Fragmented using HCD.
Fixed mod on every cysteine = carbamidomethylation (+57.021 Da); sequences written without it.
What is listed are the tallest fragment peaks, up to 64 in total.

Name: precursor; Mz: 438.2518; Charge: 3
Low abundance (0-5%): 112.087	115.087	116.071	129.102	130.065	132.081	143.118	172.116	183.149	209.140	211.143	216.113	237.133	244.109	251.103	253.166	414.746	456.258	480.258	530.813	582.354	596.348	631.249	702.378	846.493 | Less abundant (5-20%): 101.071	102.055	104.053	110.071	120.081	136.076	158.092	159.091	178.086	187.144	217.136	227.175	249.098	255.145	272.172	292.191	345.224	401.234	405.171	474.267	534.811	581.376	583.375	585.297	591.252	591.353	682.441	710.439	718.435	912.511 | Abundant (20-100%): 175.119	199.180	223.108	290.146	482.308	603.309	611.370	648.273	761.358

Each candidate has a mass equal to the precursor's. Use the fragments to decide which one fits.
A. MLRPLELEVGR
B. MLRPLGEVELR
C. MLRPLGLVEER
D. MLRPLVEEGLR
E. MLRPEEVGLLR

D. Number of matched b and y ions: 7 for A, 7 for B, 7 for C, 11 for D and 5 for E.

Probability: 99%
What each peak is: 175.119 y1, 345.224 y3, 474.267 y4, 603.309 y5, 702.378 y6, 912.511 y8, 534.811 y9++, 591.353 y10++, 401.234 b3, 611.370 b5, 710.439 b6, 158.092 y1-NH3, 456.258 y4-H2O, 585.297 y5-H2O, 582.354 y10-H2O++, 217.136 a2, 583.375 a5, 682.441 a6, 102.055 immonium E, 104.053 immonium M, 112.087 immonium R-NH3